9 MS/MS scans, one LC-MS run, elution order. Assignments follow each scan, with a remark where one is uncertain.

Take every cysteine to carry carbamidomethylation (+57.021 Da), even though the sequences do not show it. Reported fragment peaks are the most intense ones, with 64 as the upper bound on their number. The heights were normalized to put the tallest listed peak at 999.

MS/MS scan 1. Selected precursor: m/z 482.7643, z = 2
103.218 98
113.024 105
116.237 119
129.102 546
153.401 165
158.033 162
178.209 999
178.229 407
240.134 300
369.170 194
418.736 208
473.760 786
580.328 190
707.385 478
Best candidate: KEGLTFNR
ID confidence: uncertain
Identified fragments: 473.760 (parent-H2O++), 707.385 (y6), 240.134 (b2-H2O)

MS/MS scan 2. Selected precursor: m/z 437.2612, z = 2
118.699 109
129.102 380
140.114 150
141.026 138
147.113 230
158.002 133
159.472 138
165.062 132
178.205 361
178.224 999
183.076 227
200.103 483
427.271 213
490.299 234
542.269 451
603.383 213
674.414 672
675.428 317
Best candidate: AQALK(+114.04)TK
ID confidence: probable
Identified fragments: 674.414 (y5), 200.103 (b2), 129.102 (y1-H2O), 490.299 (y3), 147.113 (y1), 183.076 (b2-NH3), 603.383 (y4)

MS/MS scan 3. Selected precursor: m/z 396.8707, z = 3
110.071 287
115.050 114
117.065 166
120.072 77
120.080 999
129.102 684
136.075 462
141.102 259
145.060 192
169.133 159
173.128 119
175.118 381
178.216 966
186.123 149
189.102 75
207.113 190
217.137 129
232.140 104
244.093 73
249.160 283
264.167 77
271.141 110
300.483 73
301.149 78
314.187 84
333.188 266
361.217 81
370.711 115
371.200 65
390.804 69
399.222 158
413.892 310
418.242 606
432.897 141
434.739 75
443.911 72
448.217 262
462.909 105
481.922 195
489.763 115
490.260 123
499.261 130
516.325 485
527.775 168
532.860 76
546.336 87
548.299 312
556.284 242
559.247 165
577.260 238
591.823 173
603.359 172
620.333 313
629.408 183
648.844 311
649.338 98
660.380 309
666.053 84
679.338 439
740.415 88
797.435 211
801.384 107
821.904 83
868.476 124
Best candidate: unknown

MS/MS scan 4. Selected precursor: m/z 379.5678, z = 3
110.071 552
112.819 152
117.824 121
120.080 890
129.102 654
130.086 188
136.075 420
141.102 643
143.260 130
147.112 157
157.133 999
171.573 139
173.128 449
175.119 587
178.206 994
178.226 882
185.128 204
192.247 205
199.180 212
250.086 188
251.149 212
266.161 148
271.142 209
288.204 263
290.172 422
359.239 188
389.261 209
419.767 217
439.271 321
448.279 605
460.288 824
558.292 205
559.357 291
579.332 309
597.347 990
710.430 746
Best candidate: ALK(+114.04)LHTALR
ID confidence: secure
Identified fragments: 157.133 (a2), 597.347 (y5), 460.288 (y4), 710.430 (y6), 175.119 (y1), 110.071 (immonium H), 290.172 (y5-H2O++), 579.332 (y5-H2O), 288.204 (y2), 251.149 (LH internal), 185.128 (b2), 359.239 (y3)

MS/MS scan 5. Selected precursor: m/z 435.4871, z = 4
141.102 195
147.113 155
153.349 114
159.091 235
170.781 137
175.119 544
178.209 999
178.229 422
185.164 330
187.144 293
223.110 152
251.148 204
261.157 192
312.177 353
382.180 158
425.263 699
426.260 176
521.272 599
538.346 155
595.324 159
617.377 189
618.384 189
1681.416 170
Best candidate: unidentified

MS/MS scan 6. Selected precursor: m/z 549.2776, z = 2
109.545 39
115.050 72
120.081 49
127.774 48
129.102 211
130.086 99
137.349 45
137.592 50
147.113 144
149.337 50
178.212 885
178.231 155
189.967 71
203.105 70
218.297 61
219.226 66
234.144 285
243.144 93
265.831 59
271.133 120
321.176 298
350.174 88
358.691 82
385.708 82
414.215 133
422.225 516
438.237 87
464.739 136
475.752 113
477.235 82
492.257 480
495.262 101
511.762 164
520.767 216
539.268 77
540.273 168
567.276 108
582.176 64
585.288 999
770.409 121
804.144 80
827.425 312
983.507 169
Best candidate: unknown

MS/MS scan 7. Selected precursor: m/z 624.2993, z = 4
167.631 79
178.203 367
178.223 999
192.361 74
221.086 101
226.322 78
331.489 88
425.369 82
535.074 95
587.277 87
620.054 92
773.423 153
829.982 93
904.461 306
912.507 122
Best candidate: QEPQGQEHQVDNTVMEK(+114.04)QVR
ID confidence: uncertain
Identified fragments: 904.461 (y6), 773.423 (y5), 620.054 (parent-NH3++++)

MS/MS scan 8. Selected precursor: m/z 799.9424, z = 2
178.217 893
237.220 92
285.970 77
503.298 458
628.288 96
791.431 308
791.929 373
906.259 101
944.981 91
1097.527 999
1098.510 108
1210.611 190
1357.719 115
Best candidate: unidentified

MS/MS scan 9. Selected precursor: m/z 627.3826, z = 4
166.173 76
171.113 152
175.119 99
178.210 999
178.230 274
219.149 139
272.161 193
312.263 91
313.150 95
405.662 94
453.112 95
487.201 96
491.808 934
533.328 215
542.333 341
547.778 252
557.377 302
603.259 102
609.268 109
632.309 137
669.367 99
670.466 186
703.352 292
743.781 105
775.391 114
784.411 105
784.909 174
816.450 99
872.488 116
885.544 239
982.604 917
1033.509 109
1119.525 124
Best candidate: no peptide assigned

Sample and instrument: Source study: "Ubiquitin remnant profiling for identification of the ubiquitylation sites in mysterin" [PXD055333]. The sample comes from Homo sapiens. Conditions of this sample: strain: HEK293T; material: cells; genotype: mysterin RING finger mutant (H4014N) overexpression; extract: K-ε-GG ubiquitin remnant peptide enrichment. Peptides were produced with trypsin as the protease. Instrument: Orbitrap Fusion Lumos, HCD.